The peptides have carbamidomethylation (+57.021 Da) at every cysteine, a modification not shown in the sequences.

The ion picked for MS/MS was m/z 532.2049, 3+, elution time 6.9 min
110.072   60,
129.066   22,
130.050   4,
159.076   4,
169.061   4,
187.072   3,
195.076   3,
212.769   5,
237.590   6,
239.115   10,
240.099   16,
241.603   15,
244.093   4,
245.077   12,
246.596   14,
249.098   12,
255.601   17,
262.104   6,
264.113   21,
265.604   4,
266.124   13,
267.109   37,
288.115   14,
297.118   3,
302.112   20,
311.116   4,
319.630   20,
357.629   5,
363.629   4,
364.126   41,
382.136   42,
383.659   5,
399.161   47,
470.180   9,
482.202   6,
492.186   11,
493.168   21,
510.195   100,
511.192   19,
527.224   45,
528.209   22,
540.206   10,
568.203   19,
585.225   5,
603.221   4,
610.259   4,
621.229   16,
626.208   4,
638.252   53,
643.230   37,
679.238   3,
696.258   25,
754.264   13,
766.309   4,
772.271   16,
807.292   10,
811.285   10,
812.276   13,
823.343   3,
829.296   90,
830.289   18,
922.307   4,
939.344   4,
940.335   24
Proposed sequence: HEDQQQGEDEHQD
Estimated confidence: high, 99%
Mods: none
Molecular formula: C61H87N21O30
Calculated mass: 1593.5928 Da
Bond coverage: 10 of 12
Protein's organism: Homo sapiens
Stretches of unproven order: H1-E2, Q12-D13
Matched peaks:
262.104 y2
399.161 y3
528.209 y4
643.230 y5
772.271 y6
829.296 y7
267.109 b2
382.136 b3
510.195 b4
255.601 b4²⁺
638.252 b5
319.630 b5²⁺
766.309 b6
383.659 b6²⁺
823.343 b7
244.093 y2-H2O
245.077 y2-NH3
626.208 y5-NH3
754.264 y6-H2O
811.285 y7-H2O
812.276 y7-NH3
939.344 y8-H2O
940.335 y8-NH3
470.180 y8-H2O²⁺
249.098 b2-H2O
364.126 b3-H2O
492.186 b4-H2O
493.168 b4-NH3
246.596 b4-H2O²⁺
621.229 b5-NH3
311.116 b5-NH3²⁺
239.115 a2
482.202 a4
610.259 a5
159.076 int GE-CO
169.061 int GE-H2O
187.072 int GE
266.124 int HQ
110.072 imm H

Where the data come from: The sample was taken from Homo sapiens. Experimental condition: material: breast milk. Method used for fragmentation: HCD.